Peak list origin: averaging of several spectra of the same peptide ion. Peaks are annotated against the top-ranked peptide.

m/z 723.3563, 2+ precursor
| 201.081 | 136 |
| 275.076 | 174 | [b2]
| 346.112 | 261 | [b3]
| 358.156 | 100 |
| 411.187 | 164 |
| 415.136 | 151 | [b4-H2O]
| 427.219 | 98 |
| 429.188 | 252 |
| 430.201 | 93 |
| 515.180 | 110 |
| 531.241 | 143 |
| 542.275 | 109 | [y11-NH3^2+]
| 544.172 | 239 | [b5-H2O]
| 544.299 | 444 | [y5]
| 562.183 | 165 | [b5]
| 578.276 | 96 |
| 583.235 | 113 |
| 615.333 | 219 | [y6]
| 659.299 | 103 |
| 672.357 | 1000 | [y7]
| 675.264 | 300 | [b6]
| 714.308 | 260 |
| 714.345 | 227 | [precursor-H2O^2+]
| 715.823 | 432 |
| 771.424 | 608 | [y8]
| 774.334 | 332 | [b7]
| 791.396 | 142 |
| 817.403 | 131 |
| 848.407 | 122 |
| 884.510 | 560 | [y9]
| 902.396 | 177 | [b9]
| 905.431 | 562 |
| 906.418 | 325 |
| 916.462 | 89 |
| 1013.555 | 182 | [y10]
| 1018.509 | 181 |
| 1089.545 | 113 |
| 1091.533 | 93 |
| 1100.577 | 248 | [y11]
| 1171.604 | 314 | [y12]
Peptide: NC(cam)ASELVGAPTAQK
Certainty: very high, 99%
Calculated mass: 1444.6980 Da; Explained intensity: 60%; Stretches of unproven order: N1-C2, P10-K14

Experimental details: The sample comes from Zea mays. Precursor fragmentation: CID.